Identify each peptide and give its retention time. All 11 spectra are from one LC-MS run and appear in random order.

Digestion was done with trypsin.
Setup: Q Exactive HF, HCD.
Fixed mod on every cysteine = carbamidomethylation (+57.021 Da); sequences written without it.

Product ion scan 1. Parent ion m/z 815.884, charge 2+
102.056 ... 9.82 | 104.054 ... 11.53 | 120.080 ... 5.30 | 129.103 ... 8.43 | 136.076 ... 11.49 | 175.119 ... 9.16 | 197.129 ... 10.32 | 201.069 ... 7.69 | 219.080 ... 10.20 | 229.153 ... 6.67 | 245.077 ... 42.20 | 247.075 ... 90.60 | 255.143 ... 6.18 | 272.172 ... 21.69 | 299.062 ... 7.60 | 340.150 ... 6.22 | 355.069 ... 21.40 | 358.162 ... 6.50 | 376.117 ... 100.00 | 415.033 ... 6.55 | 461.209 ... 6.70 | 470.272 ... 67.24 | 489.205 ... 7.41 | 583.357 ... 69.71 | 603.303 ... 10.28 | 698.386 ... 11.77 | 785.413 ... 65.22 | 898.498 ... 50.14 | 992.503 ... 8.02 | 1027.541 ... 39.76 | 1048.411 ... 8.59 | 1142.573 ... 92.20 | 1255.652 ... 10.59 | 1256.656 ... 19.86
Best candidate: MDEIDELSDLPTPR
Match confidence: 99%
Ions assigned: 376.117 = b3 | 1142.573 = y10 | 247.075 = b2 | 583.357 = y5 | 470.272 = y4 | 785.413 = y7 | 898.498 = y8 | 245.077 = DE internal | 1027.541 = y9 | 272.172 = y2 | 698.386 = y6 | 104.054 = imm M | 1255.652 = y11 | 219.080 = a2 | 102.056 = imm E | 175.119 = y1 | 1048.411 = b9 | 489.205 = b4 | 461.209 = a4 | 358.162 = DEI internal | 340.150 = DEI-H2O internal | 255.143 = y2-NH3
RT: 108.5 min

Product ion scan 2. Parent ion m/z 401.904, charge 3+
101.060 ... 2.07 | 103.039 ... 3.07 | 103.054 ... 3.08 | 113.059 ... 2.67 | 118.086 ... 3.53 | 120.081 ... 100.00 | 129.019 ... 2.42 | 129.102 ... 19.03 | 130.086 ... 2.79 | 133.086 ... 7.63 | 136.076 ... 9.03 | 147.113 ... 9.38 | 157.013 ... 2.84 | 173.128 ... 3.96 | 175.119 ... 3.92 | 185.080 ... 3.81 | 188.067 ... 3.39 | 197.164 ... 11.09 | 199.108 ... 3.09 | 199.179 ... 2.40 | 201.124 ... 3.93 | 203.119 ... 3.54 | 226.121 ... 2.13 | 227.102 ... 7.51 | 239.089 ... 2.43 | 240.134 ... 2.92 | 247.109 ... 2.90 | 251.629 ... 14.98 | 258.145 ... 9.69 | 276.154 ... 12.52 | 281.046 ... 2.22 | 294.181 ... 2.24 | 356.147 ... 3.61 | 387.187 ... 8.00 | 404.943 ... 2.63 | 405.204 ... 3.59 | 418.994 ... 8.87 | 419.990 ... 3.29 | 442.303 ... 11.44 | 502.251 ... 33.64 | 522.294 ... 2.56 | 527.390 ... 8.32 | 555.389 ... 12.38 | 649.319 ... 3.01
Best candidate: KITVLFPEEK
Match confidence: 99%
Ions assigned: 120.081 = imm F | 502.251 = y4 | 129.102 = y1-H2O | 251.629 = y4^2+ | 276.154 = y2 | 555.389 = b5 | 442.303 = b4 | 258.145 = y2-H2O | 147.113 = y1 | 527.390 = a5 | 387.187 = y3-H2O | 227.102 = PE internal | 173.128 = TV-CO internal | 201.124 = TV internal | 356.147 = PEE internal | 405.204 = y3 | 199.108 = PE-CO internal | 649.319 = y5 | 130.086 = y1-NH3
RT: 86.1 min

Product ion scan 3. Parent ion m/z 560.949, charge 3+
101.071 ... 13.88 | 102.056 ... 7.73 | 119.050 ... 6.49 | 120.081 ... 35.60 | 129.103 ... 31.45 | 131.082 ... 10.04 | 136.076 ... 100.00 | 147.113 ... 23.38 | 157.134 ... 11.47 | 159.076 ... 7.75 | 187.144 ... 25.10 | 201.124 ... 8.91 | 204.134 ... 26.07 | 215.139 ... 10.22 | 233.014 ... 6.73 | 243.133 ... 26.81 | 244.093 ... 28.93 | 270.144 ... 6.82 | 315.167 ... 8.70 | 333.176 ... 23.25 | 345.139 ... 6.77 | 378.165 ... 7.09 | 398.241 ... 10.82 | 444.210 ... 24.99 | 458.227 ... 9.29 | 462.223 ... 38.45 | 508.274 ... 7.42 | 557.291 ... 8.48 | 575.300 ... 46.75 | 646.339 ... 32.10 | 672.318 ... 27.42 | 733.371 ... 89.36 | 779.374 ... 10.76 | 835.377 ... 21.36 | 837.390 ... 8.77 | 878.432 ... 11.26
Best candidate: LTDQVDYLSAIEEGK
Match confidence: 99%
Ions assigned: 136.076 = imm Y | 733.371 = y7 | 575.300 = y5 | 462.223 = y4 | 646.339 = y6 | 129.103 = y1-H2O | 244.093 = DQ internal | 672.318 = b6 | 243.133 = IE internal | 204.134 = y2 | 187.144 = a2 | 444.210 = y4-H2O | 147.113 = y1 | 333.176 = y3 | 835.377 = b7 | 101.071 = imm Q | 215.139 = b2 | 131.082 = SA-CO internal | 458.227 = b4 | 201.124 = LS internal | 315.167 = y3-H2O | 557.291 = b5 | 159.076 = SA internal | 102.056 = imm E | 378.165 = VDY internal | 345.139 = TDQ internal
RT: 107.8 min

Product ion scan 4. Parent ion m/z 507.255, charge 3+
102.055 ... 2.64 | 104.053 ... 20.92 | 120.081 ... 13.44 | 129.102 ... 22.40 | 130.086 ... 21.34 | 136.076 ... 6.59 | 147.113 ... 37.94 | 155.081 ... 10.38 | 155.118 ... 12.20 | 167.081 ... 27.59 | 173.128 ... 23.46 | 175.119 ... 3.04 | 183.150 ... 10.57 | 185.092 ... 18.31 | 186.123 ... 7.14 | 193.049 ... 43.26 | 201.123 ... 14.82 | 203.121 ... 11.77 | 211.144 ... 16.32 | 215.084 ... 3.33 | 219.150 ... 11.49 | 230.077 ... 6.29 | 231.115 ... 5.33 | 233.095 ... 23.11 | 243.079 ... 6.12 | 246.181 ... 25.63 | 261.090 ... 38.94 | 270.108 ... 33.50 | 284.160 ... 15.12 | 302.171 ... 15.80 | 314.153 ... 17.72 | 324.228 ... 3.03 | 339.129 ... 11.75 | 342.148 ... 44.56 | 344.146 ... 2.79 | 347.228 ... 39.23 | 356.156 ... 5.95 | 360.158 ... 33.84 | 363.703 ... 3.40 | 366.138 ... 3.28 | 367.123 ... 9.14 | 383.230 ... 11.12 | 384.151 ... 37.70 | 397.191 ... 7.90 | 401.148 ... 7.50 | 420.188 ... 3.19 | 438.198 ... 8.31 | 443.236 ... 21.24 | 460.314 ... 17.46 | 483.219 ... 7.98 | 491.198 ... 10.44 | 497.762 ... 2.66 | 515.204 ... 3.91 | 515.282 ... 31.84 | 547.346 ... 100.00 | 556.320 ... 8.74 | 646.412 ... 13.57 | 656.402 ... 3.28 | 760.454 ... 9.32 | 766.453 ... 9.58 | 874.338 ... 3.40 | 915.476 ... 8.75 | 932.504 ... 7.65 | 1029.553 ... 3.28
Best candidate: EMVMPGDNVSITVK
Match confidence: 99%
Ions assigned: 547.346 = y5 | 342.148 = b3-H2O | 347.228 = y3 | 261.090 = b2 | 147.113 = y1 | 384.151 = PGDN internal | 360.158 = b3 | 270.108 = PGD internal | 515.282 = y10^2+ | 246.181 = y2 | 173.128 = SI-CO internal | 233.095 = a2 | 129.102 = y1-H2O | 130.086 = y1-NH3 | 104.053 = imm M | 460.314 = y4 | 302.171 = SIT internal | 284.160 = SIT-H2O internal | 201.123 = SI internal | 646.412 = y6 | 203.121 = MV-CO internal | 491.198 = b4 | 155.081 = PG internal | 760.454 = y7 | 915.476 = y9-NH3 | 483.219 = PGDNV internal | 932.504 = y9 | 401.148 = MPGD internal | 230.077 = DN internal | 243.079 = b2-H2O | 231.115 = MV internal | 874.338 = b8 | 1029.553 = y10 | 102.055 = a1
RT: 93.9 min

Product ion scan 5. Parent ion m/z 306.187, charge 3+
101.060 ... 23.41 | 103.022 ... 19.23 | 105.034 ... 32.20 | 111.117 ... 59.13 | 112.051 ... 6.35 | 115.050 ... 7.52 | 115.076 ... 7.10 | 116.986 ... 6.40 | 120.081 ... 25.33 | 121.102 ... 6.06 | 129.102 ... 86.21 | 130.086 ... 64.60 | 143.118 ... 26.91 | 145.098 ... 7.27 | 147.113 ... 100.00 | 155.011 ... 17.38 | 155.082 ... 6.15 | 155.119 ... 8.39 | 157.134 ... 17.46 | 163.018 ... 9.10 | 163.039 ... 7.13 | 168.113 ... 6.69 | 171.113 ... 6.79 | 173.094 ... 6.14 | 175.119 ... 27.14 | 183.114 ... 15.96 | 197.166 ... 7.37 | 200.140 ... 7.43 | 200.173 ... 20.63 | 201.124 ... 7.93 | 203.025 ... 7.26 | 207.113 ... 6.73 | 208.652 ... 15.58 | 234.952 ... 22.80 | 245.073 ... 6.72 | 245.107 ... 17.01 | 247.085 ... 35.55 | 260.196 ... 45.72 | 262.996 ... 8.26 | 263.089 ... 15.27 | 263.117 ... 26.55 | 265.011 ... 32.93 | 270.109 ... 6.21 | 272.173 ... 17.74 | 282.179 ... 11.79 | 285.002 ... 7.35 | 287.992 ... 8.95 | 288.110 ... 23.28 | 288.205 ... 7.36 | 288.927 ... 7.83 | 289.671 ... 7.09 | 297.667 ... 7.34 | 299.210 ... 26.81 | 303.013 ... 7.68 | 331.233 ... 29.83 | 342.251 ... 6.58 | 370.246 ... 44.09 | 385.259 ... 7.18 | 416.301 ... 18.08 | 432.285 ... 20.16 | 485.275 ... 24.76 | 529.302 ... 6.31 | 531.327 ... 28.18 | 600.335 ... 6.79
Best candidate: KGLADTALK
Match confidence: 99%
Ions assigned: 147.113 = y1 | 129.102 = y1-H2O | 130.086 = y1-NH3 | 260.196 = y2 | 370.246 = b4 | 331.233 = y3 | 299.210 = b3 | 485.275 = b5 | 432.285 = y4 | 282.179 = b3-NH3 | 600.335 = y6-H2O | 168.113 = b2-H2O | 342.251 = a4 | 529.302 = y5-H2O
RT: 38.2 min

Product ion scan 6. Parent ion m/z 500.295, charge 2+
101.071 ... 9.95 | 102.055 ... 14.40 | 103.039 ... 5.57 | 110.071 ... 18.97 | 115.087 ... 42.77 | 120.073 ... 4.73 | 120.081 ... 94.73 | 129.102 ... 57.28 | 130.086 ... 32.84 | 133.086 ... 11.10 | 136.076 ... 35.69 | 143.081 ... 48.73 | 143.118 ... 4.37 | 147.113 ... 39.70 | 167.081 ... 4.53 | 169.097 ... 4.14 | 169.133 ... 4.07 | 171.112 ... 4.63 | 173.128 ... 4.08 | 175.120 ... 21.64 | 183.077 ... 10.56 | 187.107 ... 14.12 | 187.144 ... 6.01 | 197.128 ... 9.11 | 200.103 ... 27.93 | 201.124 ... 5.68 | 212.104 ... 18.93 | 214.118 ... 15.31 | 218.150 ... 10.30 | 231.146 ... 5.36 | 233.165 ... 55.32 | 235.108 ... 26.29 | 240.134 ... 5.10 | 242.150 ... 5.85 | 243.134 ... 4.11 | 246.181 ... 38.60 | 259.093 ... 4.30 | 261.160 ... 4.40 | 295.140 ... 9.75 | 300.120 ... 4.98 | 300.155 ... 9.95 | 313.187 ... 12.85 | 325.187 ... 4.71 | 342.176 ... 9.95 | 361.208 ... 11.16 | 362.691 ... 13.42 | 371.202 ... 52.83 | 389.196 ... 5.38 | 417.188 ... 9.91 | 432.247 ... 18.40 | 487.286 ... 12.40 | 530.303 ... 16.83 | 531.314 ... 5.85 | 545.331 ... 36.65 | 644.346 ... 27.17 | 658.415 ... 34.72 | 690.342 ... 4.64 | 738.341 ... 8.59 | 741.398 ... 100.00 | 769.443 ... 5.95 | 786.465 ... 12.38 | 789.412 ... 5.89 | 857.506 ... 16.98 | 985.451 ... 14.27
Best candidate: AAAQILADVK
Match confidence: 99%
Ions assigned: 129.102 = y1-H2O | 143.081 = b2 | 115.087 = a2 | 147.113 = y1 | 246.181 = y2 | 545.331 = y5 | 658.415 = y6 | 130.086 = y1-NH3 | 432.247 = y4 | 857.506 = y8 | 214.118 = b3 | 313.187 = AQI internal | 786.465 = y7 | 361.208 = y3 | 101.071 = imm Q | 300.155 = LAD internal | 342.176 = b4 | 769.443 = y7-NH3
RT: 68.5 min

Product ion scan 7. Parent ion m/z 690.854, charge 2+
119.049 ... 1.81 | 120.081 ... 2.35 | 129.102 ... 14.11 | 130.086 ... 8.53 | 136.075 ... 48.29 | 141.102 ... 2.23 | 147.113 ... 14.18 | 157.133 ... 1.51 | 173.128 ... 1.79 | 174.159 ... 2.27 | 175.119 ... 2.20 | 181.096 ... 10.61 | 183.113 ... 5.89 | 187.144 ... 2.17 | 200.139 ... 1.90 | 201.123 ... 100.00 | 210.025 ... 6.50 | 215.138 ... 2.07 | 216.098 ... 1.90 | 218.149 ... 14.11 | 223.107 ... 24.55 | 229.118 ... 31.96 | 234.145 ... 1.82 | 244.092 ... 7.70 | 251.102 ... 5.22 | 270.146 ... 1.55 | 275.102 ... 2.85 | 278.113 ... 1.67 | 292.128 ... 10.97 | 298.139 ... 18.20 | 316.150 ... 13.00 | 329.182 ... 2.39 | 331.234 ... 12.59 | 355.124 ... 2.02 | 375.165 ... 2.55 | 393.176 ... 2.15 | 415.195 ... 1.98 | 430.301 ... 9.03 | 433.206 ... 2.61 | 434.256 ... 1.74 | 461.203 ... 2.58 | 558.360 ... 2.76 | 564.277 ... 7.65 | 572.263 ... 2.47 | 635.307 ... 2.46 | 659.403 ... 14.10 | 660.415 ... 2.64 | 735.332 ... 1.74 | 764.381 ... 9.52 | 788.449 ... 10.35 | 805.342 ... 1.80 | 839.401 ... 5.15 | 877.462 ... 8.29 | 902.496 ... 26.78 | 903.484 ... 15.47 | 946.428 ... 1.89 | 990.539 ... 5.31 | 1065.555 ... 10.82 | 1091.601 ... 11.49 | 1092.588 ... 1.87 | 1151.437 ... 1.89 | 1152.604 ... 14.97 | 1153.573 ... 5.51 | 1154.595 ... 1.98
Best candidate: DLSYNETQVLAK
Match confidence: 99%
Ions assigned: 201.123 = a2 | 136.075 = imm Y | 229.118 = b2 | 902.496 = y8 | 223.107 = SY-CO internal | 298.139 = b3-H2O | 147.113 = y1 | 129.102 = y1-H2O | 218.149 = y2 | 659.403 = y6 | 316.150 = b3 | 331.234 = y3 | 1065.555 = y9 | 788.449 = y7 | 430.301 = y4 | 130.086 = y1-NH3 | 244.092 = NE internal | 251.102 = SY internal | 558.360 = y5 | 461.203 = b4-H2O | 329.182 = TQV internal | 216.098 = NE-CO internal | 200.139 = y2-H2O | 805.342 = b7-H2O | 278.113 = YN internal
RT: 73.8 min

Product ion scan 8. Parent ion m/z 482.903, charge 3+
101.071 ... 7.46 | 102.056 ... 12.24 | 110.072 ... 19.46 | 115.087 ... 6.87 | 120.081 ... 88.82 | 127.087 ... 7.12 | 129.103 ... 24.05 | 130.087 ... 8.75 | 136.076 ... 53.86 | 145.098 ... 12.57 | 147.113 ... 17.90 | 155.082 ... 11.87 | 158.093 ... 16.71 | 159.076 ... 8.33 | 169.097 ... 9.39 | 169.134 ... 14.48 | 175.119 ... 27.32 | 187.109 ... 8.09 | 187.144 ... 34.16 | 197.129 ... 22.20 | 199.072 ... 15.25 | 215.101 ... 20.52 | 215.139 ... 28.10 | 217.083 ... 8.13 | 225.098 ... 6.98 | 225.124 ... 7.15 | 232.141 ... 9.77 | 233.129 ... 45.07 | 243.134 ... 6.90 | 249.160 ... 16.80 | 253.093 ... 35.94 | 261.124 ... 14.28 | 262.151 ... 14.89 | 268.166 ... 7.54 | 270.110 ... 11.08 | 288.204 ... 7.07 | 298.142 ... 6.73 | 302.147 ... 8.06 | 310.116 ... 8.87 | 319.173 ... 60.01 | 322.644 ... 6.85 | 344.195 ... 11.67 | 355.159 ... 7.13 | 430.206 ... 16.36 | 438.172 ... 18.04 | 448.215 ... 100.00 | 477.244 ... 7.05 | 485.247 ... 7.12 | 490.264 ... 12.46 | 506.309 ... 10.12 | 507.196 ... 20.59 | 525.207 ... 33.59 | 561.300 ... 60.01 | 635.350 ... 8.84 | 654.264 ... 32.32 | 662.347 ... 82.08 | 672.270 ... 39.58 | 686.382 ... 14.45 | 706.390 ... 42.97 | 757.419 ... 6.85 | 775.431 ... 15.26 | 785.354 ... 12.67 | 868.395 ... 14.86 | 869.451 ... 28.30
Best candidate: DHGQSFLTLESGR
Match confidence: 99%
Ions assigned: 448.215 = y4 | 120.081 = imm F | 662.347 = y6 | 319.173 = y3 | 561.300 = y5 | 672.270 = b6 | 253.093 = b2 | 187.144 = LT-CO internal | 525.207 = b5 | 654.264 = b6-H2O | 215.139 = LT internal | 175.119 = y1 | 197.129 = LT-H2O internal | 507.196 = b5-H2O | 110.072 = imm H | 438.172 = b4 | 158.093 = y1-NH3 | 430.206 = y4-H2O | 775.431 = y7 | 199.072 = ES-H2O internal | 868.395 = b8-H2O | 785.354 = b7 | 102.056 = imm E | 232.141 = y2 | 310.116 = b3 | 217.083 = ES internal | 302.147 = y3-NH3 | 101.071 = imm Q | 225.124 = LE-H2O internal | 225.098 = a2 | 243.134 = LE internal | 757.419 = y7-H2O
RT: 80.4 min

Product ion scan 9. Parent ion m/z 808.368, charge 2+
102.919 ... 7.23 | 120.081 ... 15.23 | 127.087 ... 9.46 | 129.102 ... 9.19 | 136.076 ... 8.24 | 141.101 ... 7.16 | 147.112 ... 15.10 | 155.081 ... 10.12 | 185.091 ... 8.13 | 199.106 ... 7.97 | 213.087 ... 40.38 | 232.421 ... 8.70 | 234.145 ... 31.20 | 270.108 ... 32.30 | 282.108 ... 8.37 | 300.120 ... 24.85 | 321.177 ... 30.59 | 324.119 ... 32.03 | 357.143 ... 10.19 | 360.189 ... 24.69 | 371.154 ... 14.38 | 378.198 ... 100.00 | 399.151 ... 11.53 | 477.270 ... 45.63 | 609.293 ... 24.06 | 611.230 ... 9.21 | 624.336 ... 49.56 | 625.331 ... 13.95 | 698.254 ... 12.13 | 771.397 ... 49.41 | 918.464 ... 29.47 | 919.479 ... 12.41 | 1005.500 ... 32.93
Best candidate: (-17.03)-QETGPDSFFFVGSSK
Match confidence: 98%
Ions assigned: 378.198 = y4 | 624.336 = y6 | 771.397 = y7 | 477.270 = y5 | 213.087 = a2 | 1005.500 = y9 | 270.108 = GPD internal | 324.119 = b3-H2O | 234.145 = y2 | 321.177 = y3 | 918.464 = y8 | 300.120 = PDS internal | 360.189 = y4-H2O | 609.293 = y11^2+ | 120.081 = imm F | 147.112 = y1 | 371.154 = a4 | 698.254 = b7 | 399.151 = b4 | 357.143 = GPDS internal | 155.081 = GP internal | 127.087 = GP-CO internal | 611.230 = b6 | 129.102 = y1-H2O | 282.108 = PDS-H2O internal
RT: 123.9 min

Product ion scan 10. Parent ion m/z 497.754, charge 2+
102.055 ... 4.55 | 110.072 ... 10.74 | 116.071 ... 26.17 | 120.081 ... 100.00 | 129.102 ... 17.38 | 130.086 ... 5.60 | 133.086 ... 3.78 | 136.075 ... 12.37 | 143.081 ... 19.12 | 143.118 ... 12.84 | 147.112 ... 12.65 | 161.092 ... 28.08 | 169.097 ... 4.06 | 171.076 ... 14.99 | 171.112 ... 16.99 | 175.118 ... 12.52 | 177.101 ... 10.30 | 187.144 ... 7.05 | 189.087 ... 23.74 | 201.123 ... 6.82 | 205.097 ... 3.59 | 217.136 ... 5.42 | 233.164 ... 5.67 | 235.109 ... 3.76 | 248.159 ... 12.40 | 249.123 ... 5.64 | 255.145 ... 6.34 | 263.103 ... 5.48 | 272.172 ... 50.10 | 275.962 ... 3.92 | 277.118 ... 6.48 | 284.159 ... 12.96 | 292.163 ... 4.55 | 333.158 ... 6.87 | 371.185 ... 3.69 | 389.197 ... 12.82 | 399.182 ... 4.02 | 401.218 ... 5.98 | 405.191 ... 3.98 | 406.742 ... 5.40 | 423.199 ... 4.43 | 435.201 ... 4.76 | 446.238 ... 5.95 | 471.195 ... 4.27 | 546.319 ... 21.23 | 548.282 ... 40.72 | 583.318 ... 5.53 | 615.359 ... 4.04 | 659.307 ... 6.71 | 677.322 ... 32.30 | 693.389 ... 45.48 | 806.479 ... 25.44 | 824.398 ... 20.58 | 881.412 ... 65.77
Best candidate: IGFEFEPR
Match confidence: 99%
Ions assigned: 120.081 = imm F | 881.412 = y7 | 272.172 = y2 | 548.282 = y4 | 677.322 = y5 | 824.398 = y6 | 171.112 = b2 | 143.118 = a2 | 175.118 = y1 | 177.101 = GF-CO internal | 659.307 = y5-H2O | 277.118 = FE internal | 255.145 = y2-NH3 | 401.218 = y3 | 249.123 = FE-CO internal | 102.055 = imm E | 205.097 = GF internal
RT: 92.1 min

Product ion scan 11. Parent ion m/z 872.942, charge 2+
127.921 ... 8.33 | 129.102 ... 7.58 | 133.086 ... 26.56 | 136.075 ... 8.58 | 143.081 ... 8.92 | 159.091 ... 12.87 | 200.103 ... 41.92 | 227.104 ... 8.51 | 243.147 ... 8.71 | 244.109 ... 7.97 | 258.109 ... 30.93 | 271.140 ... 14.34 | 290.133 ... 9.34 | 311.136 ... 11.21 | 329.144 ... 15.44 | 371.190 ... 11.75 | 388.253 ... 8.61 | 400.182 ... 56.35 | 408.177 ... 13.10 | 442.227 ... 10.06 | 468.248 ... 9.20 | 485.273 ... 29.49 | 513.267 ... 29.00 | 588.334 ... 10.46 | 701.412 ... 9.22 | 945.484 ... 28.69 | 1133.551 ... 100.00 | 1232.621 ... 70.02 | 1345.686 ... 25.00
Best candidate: AAGAEIVGMEDLAEQIK
Match confidence: 99%
Ions assigned: 1133.551 = y10 | 1232.621 = y11 | 400.182 = b5 | 200.103 = b3 | 258.109 = EQ internal | 485.273 = a6 | 513.267 = b6 | 945.484 = y8 | 329.144 = AEQ internal | 271.140 = b4 | 371.190 = EQI internal | 311.136 = AEQ-H2O internal | 588.334 = y5 | 442.227 = LAEQ internal | 701.412 = y6 | 143.081 = b2 | 243.147 = a4 | 388.253 = y3 | 129.102 = y1-H2O
RT: 123.9 min